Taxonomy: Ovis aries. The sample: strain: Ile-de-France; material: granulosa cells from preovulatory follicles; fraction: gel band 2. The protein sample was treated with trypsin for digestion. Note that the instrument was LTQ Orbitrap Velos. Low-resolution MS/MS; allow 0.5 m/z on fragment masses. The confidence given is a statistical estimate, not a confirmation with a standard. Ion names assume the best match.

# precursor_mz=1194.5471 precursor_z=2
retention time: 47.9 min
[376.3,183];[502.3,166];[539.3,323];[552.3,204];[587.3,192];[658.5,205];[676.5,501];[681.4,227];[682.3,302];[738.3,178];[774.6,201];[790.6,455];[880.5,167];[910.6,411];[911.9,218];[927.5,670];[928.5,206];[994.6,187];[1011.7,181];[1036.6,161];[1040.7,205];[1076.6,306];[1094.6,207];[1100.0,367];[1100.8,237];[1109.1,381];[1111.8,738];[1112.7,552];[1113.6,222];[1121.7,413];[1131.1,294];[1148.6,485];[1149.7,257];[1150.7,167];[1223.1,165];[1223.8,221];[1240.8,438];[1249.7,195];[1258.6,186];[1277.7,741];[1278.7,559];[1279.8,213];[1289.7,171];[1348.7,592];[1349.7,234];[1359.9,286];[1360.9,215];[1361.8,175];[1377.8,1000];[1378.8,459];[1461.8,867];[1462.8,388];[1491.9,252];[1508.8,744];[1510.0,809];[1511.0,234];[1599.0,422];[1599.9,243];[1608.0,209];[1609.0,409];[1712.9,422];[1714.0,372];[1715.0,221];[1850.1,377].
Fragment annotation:
y3 +TQK	376.3
y4 +Y	539.3
y5 +H	676.5
y6 +N	790.6
y7 +H	927.5
y8 +L	1040.7
y9 +A	1111.8
y10 +E	1240.8
y11 +H	1377.8
y12 +M	1508.8
y13 +V	1608.0
b6	682.3
b8 +VV	880.5
b9 +M	1011.7
b10 +H	1148.6
b11 +E	1277.7
b12 +A	1348.7
b13 +L	1461.8
b15 +HN	1712.9
b19^2	1121.7
y5-H2O	658.5
y7-NH3	910.6
y9-NH3	1094.6
y10-NH3	1223.8
y11-H2O	1359.9
a11	1249.7
y7 isotope	928.5
y9 isotope	1112.7
b10 isotope	1149.7
b11 isotope	1278.7
b12 isotope	1349.7
y11-H2O isotope	1360.9
y11 isotope	1378.8
b13 isotope	1462.8
y12 isotope	1510.0
b15 isotope	1714.0
Shortlist:
1. GDTYAC[Propionamide]VVMHEALHNHYTQK [0.65]